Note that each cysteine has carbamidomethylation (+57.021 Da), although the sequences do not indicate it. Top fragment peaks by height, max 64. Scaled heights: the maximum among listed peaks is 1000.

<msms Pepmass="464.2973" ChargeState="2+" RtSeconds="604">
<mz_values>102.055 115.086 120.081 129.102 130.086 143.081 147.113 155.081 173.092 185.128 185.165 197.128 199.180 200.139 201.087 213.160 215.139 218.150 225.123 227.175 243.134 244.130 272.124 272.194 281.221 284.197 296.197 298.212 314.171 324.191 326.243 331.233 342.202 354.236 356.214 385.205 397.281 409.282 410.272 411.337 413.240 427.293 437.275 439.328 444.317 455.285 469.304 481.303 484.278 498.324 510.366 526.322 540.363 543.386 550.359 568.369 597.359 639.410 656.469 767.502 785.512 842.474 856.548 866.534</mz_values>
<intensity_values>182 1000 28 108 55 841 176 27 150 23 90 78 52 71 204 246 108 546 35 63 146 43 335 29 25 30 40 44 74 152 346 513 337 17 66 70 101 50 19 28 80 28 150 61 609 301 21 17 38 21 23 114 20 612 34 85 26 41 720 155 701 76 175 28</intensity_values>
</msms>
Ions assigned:
y1 +K	147.113
y3 +AL	331.233
y4 +I	444.317
y5 +V	543.386
y5²⁺	272.194
b2 +EL	243.134
b3 +A	314.171
b4 +A	385.205
b5 +V	484.278
b6 +I	597.359
y1-H2O	129.102
y1-NH3	130.086
y4-NH3	427.293
b2-H2O	225.123
a1	102.055
a2	215.139
internal AVI	284.197
internal IAL	298.212
internal VIAL	397.281
What it could be:
* ELAAVIALK, 0.80
* ELAAVILAK, 0.15

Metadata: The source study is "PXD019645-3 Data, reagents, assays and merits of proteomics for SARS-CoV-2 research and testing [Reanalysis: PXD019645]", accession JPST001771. Recorded for this sample: material: cells. Protease used: trypsin. The instrument used was Orbitrap Fusion Lumos.